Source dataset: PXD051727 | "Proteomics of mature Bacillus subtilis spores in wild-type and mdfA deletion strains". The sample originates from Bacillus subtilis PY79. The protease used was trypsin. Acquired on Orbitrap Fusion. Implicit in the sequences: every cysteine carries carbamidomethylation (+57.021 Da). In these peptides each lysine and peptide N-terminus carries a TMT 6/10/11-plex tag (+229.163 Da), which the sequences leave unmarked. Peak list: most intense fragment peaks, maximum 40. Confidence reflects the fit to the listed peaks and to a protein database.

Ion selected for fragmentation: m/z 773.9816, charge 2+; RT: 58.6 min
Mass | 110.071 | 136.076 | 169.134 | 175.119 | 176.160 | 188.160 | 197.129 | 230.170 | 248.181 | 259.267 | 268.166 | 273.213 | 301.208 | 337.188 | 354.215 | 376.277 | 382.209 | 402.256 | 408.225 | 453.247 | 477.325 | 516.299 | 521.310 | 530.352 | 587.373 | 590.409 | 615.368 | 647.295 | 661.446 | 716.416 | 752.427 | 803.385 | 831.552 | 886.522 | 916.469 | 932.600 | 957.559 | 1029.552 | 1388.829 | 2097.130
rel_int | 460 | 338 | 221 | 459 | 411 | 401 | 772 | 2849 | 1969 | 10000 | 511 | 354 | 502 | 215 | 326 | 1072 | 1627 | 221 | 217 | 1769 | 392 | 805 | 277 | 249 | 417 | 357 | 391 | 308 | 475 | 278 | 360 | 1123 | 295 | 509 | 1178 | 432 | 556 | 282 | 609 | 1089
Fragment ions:
230.170	tag ion
273.213	a1
301.208	b1
376.277	y1
402.256	b2
477.325	y2
516.299	b3
587.373	a4
590.409	y3
615.368	b4
661.446	y4
716.416	b5
831.552	y6
886.522	b7
932.600	y7
957.559	b8
Rank 1: ATNVTGIALTK (confident, 99%)
Matched intensity: 28%
Bond coverage: 9 of 10
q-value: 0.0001
Precursor neutral mass: 1545.949 Da